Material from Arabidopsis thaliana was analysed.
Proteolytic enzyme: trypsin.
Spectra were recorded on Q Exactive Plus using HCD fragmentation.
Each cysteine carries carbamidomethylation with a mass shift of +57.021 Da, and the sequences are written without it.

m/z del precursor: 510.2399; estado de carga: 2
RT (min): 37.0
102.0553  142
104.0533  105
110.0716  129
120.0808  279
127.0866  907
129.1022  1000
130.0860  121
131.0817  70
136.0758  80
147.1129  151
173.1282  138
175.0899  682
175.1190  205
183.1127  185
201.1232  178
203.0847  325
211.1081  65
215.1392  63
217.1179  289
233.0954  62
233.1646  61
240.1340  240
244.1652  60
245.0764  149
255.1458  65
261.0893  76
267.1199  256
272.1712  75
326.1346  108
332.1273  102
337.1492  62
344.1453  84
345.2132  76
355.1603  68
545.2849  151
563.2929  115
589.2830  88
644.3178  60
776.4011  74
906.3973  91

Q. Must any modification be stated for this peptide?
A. Negative.

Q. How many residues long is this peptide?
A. Residue count: 9.

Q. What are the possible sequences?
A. AMEVDEKPT - very strong

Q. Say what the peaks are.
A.
- 102.0553: y1-H2O
- 104.0533: imm. M
- 175.0899: a2
- 203.0847: b2
- 217.1179: y2
- 326.1346: internal-EVD-H2O
- 332.1273: b3
- 344.1453: internal-EVD
- 345.2132: y3
- 589.2830: y5